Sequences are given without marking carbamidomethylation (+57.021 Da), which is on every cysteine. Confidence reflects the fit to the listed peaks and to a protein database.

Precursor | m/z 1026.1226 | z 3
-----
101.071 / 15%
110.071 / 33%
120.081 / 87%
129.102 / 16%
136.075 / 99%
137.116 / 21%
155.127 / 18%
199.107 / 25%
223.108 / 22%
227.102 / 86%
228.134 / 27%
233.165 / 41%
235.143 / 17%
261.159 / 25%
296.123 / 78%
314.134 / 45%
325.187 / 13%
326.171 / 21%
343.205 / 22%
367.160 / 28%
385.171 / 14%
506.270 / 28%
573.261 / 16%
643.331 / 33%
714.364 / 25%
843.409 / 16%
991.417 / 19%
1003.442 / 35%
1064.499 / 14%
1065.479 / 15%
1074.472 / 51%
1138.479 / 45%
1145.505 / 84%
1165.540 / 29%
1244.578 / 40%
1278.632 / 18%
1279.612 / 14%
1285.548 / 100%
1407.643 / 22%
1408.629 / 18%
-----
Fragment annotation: 155.127 is y1 +K(+8.01); 343.205 is y3 +ST; 506.270 is y4 +Y; 643.331 is y5 +H; 714.364 is y6 +A; 843.409 is y7 +E; 1003.442 is y8 +C; 1074.472 is y9 +A; 1145.505 is y10 +A; 573.261 is y10++; 1244.578 is y11 +V; 1407.643 is y12 +Y; 261.159 is b2 +FL; 991.417 is b8; 1138.479 is b9 +F; 1285.548 is b10 +F; 137.116 is y1-H2O; 233.165 is a2; 199.107 is PE-CO internal; 227.102 is PE internal; 296.123 is PES-H2O internal; 314.134 is PES internal; 385.171 is PESA internal; 110.071 is imm. H; 120.081 is imm. F; 136.075 is imm. Y
Match: FLAEYHDDFFPESAYVAACEAHYSTK(+8.01) 99%
Chemical formula: C135[13C]6H190N30[15N]2O44S; Calculated monoisotopic mass: 3075.3476 Da; Precursor mass error: -0.5 ppm; Intensity explained: 81%; Bonds covered: 15 of 25; Source protein: MSL complex subunit 3 (MSL3, Q8N5Y2); Observed mass: 3075.346 Da; Order not fixed by the main ion series: F1-L2, A3-D8, P11-A14, S24-T25

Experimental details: Sample species: Homo sapiens. Experimental condition: strain: HEK293T; material: nuclear extract pull-down; extract: mononucleosome pull-down, in-gel digest; bait: H2AK119ub1 mononucleosome and unmodified H2A mononucleosome mixed. The proteins underwent trypsin digestion. Instrument: Q Exactive (fragmentation by HCD).